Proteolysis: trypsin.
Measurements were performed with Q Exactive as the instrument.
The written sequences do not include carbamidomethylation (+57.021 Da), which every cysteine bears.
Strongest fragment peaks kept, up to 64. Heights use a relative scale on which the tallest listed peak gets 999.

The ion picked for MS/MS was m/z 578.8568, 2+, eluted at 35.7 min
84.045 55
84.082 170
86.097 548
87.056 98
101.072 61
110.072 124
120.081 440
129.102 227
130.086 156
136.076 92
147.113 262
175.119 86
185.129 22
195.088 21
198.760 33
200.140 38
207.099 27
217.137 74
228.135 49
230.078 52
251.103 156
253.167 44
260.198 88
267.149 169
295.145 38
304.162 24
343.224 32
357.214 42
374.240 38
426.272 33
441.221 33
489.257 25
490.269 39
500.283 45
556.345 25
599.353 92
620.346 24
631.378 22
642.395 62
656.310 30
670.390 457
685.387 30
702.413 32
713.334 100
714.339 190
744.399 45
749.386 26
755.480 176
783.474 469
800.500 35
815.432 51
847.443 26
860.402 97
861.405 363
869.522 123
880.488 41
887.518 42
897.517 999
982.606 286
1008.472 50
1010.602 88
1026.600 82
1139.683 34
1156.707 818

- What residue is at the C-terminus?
  Lysine (K)

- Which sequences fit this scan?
  LRTEVALNIK
Probability correct: 0.99

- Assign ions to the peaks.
  84.045 → imm. E-H2O
84.082 → imm. K-NH3
86.097 → imm. L/I
87.056 → imm. N
129.102 → y(1)-H2O
130.086 → y(1)-NH3
147.113 → y(1)
185.129 → AL internal
200.140 → LN-CO internal
228.135 → LN internal
253.167 → b(2)-NH3
260.198 → y(2)
357.214 → y(3)-NH3
374.240 → y(3)
500.283 → b(4)
599.353 → b(5)
642.395 → a(6)
670.390 → b(6)
755.480 → a(7)
783.474 → b(7)
869.522 → a(8)
880.488 → b(8)-NH3
887.518 → y(8)
897.517 → b(8)
982.606 → a(9)
1010.602 → b(9)
1026.600 → y(9)-NH3
1156.707 → prec
Likely also present: FFFGSQHER (2+), giving y(1) 175.119, b(2) 295.145, y(2) 304.162, y(3) 441.221, y(5) 656.310, y(6) 713.334, y(7) 860.402